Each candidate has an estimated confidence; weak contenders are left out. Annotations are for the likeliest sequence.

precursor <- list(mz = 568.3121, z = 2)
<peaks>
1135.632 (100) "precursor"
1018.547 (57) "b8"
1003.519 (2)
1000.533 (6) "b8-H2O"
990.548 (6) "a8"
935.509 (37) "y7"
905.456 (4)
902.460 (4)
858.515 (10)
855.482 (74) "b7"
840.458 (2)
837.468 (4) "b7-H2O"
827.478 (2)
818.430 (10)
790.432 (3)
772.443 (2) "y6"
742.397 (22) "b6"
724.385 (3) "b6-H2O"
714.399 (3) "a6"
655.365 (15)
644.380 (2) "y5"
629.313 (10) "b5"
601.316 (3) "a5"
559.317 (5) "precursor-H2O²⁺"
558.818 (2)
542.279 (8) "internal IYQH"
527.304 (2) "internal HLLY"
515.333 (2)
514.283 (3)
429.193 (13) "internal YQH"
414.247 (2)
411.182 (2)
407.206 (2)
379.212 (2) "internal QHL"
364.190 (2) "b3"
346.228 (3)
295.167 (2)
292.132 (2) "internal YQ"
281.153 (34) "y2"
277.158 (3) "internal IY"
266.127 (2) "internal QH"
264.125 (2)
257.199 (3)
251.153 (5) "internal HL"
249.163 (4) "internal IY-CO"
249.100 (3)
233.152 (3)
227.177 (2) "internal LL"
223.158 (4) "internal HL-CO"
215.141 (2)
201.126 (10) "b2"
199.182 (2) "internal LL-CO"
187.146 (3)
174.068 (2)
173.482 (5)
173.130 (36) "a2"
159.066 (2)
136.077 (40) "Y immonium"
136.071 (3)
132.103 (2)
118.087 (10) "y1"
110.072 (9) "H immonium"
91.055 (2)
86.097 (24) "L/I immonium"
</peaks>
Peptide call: SIYQHLLYV
Probability: 99%
Modified residues: none | Formula: C55H82N12O14 | Error: +2.0 ppm | Explained intensity: 84% | Protein match: Ras-associating and dilute domain-containing protein (RADIL, Q96JH8) | Protein positions: 795-803 | Taxon: Homo sapiens | Observed mass: 1134.610 Da

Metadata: Organism of origin: Homo sapiens. Sample conditions: run type: fraction series; strain: SK-N-MC expressing HLA-A*02:01; material: cells; health: Ewing sarcoma; treatment: untreated; extract: HLA class I peptides (bb7.2 immunoprecipitation); fraction: 1. The analysis was done without digesting the sample with a protease. The measurements were made on Orbitrap Fusion.